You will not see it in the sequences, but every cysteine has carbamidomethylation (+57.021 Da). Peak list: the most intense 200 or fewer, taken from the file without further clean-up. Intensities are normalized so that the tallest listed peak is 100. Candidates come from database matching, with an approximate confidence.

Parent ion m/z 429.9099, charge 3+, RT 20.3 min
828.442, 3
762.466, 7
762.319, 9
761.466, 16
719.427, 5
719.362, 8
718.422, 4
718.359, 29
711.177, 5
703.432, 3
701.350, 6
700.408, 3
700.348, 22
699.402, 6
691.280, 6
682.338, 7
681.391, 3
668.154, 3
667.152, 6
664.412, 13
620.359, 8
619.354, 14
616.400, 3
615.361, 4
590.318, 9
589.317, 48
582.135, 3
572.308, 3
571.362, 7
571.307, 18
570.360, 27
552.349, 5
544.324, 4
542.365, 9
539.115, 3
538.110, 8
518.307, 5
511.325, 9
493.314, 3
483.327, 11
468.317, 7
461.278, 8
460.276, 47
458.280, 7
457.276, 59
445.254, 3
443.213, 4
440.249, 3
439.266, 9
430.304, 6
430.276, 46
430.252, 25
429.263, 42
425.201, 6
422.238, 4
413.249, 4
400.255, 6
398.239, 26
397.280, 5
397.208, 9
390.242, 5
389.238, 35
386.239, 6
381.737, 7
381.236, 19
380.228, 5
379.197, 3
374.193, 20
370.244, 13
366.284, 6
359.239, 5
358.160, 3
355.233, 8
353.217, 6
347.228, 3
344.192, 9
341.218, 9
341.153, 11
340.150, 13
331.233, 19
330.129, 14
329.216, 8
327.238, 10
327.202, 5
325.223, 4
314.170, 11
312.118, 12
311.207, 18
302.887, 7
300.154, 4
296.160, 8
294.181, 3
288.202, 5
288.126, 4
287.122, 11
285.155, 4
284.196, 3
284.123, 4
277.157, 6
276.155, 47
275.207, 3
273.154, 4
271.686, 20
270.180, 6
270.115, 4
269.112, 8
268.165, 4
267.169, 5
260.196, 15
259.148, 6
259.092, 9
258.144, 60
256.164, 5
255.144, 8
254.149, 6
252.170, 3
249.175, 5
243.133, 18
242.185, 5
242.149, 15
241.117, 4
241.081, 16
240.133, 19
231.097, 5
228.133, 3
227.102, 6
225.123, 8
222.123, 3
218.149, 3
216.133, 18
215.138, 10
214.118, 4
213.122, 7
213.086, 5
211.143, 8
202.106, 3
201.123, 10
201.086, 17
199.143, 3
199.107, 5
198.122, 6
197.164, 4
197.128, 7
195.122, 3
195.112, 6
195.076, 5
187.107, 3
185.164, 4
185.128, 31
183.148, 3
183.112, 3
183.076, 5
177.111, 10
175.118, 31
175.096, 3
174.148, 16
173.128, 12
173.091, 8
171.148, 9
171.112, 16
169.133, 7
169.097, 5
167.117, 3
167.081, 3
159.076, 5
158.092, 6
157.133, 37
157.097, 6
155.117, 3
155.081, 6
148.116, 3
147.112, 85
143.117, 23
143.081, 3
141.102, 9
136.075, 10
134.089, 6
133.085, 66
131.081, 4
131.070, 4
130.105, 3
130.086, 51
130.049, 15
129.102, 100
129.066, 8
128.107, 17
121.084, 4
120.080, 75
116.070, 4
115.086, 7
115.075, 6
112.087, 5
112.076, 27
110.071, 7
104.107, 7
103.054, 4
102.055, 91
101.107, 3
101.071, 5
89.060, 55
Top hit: SKLAGLEEALQ(+0.98)K
ID confidence: 99%
Molecular formula: C56H98N14O20; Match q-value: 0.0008; Neutral mass: 1286.708 Da
Fragment ions: 101.11 -> immonium K; 102.06 -> immonium E; 129.10 -> y1-H2O; 130.09 -> y1-NH3; 130.11 -> y1-H2O isotope; 147.11 -> y1; 148.12 -> y1 isotope; 195.12 -> y3^2+; 198.12 -> b2-H2O; 199.11 -> b2-NH3; 216.13 -> b2; 242.15 -> int LAG; 258.14 -> y2-H2O; 259.15 -> y2-H2O isotope; 276.16 -> y2; 277.16 -> y2 isotope; 296.16 -> int EAL-H2O; 300.15 -> int GLE; 311.21 -> b3-H2O; 312.12 -> int EEA-H2O; 314.17 -> int EAL; 329.22 -> b3; 330.13 -> int EEA; 355.23 -> int LAGL; 370.24 -> int KLAG; 389.24 -> y3; 390.24 -> y3 isotope; 400.26 -> b4; 439.27 -> b5-H2O; 440.25 -> b5-NH3; 443.21 -> int LEEA; 457.28 -> b5; 458.28 -> b5 isotope; 460.28 -> y4; 461.28 -> y4 isotope; 542.37 -> a6; 552.35 -> b6-H2O; 570.36 -> b6; 571.31 -> b11^2+; 571.36 -> b6 isotope; 589.32 -> y5; 590.32 -> y5 isotope; 681.39 -> b7-H2O; 699.40 -> b7; 700.35 -> y6-H2O; 700.41 -> b7 isotope; 701.35 -> y6-H2O isotope; 718.36 -> y6; 719.36 -> y6 isotope; 828.44 -> b8

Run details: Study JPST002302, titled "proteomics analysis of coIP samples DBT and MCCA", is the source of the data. Sample organism: Mus musculus. Conditions of this sample: genotype: wild type; treatment: anti-MCCA antibody pull-down. Proteolytic enzyme: trypsin. Setup: Q Exactive, HCD.